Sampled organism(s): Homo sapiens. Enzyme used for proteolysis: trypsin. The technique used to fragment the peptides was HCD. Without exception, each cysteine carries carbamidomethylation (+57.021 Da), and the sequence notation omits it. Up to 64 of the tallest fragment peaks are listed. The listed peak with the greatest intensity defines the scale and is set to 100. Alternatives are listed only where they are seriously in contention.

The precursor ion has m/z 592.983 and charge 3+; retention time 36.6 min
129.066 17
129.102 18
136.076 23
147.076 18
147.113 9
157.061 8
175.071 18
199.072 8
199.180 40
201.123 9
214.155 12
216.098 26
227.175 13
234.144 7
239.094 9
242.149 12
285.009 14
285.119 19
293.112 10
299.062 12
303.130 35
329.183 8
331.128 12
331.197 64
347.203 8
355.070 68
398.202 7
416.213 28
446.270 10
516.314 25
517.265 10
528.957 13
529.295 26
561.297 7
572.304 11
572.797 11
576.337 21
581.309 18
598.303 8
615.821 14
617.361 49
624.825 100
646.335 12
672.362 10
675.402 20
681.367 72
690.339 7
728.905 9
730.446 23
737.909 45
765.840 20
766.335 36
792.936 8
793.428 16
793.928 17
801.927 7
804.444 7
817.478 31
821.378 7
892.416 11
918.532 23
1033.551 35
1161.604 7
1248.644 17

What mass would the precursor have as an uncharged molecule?
1775.927 Da, which is the difference m/z − 1.00728 multiplied by 3.

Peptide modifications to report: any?
No reportable modification.

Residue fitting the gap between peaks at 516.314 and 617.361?
Measured gap 101.047 versus residue mass 101.048: a match to threonine (T).

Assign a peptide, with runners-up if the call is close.
SSQLLSQDTSLTGKPSK
Confidence: 99%

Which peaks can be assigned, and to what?
129.102: y1-H2O | 147.076: a2 | 147.113: y1 | 157.061: b2-H2O | 175.071: b2 | 199.180: internal-LL-CO | 201.123: internal-LS | 214.155: internal-QL-CO | 216.098: internal-SQ | 227.175: internal-LL | 234.144: y2 | 242.149: internal-QL | 285.119: b3-H2O | 303.130: b3 | 329.183: internal-SQL | 331.197: y3 | 398.202: b4-H2O | 416.213: b4 | 516.314: y5 | 529.295: b5 | 572.304: y11-H2O^2+ | 572.797: y11-NH3^2+ | 581.309: y11^2+ | 615.821: y12-H2O^2+ | 617.361: y6 | 624.825: y12^2+ | 672.362: y13-H2O^2+ | 681.367: y13^2+ | 728.905: y14-H2O^2+ | 730.446: y7 | 737.909: y14^2+ | 792.936: y15-H2O^2+ | 793.428: y15-NH3^2+ | 793.928: y15-NH3^2+ isotope | 817.478: y8 | 918.532: y9 | 1033.551: y10 | 1161.604: y11 | 1248.644: y12

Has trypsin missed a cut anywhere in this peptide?
No missed cleavages.